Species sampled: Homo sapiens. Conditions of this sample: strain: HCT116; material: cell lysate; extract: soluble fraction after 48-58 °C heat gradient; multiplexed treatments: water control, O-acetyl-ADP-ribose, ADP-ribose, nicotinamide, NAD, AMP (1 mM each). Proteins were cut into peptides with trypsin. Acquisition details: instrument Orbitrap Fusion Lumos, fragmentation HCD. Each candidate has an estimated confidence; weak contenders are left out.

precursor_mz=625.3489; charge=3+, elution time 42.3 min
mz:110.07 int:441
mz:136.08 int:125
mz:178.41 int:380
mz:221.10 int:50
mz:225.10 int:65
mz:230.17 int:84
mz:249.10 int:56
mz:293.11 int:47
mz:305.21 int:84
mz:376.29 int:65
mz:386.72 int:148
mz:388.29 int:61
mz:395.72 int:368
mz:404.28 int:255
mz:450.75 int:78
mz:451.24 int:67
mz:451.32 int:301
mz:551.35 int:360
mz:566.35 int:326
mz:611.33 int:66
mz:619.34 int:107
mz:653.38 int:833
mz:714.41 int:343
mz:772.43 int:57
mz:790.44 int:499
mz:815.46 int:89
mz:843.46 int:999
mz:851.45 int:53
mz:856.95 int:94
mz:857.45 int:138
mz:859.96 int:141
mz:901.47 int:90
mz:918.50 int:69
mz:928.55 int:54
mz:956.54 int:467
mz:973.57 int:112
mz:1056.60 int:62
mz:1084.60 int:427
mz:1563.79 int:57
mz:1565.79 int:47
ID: [+304.2071]-VFYELQHSDK[+304.2071]
Assignment confidence: near certain, 99%
Error: +0.9 ppm
Explained intensity: 84%
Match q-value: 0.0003
Order not shown by the fragments: none
What each peak is:
843.46  b4
653.38  y3
790.44  y4
956.54  b5
110.07  imm. H
1084.60  b6
395.72  y4++
551.35  b2
714.41  b3
566.35  y2
451.32  y1
404.28  b1
386.72  y4-H2O++
136.08  imm. Y
619.34  p-H2O+++
901.47  y5-NH3
815.46  a4
305.21  whole tag
450.75  y5-H2O++
918.50  y5
451.24  y5-NH3++
611.33  b7++
376.29  a1
225.10  int HS
1056.60  a6
772.43  y4-H2O
928.55  a5
293.11  int YE